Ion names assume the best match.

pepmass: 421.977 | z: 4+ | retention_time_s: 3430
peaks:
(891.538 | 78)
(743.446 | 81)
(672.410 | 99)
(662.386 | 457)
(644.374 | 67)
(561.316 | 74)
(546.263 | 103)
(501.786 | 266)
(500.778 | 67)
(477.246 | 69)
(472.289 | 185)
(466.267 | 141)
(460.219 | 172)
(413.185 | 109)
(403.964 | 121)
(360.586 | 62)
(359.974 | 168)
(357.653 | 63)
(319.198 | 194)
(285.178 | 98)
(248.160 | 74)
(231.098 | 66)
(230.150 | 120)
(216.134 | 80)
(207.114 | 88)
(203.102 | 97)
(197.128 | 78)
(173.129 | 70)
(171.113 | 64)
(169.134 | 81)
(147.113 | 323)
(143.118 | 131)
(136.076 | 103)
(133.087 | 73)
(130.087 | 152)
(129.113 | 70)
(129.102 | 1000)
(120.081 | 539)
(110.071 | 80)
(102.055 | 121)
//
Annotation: 147.113: y1+, 248.160: y2+, 319.198: y3+, 466.267: y4+, 662.386: y6+, 891.538: y8+, 561.316: y10++, 216.134: b2+, 477.246: b4+, 129.102: y1-H2O+, 130.087: y1-NH3+, 230.150: y2-H2O+, 644.374: y6-H2O+, 501.786: y9-H2O++, 460.219: b4-NH3+, 546.263: b5-H2O+, 169.134: internal PV-CO, 197.128: internal PV, 203.102: internal TE-CO, 231.098: internal TE, 472.289: internal KPVF, 102.055: immonium E, 120.081: immonium F
Possible identities:
1. KSFNSTETKPVFATK - 99%
PTMs: none
Formula: C76H121N19O24
Explained intensity: 75%
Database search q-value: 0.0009
Protein match: Mitochondrial genome maintenance protein MGM101 (MGM101, P32787)
Location: 39-53
Measured neutral mass: 1683.879 Da

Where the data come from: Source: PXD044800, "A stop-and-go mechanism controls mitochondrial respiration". The sample originates from Saccharomyces cerevisiae. Sample details: material: mitochondria. Protein cleavage by trypsin. MS/MS acquired on Orbitrap Exploris 480.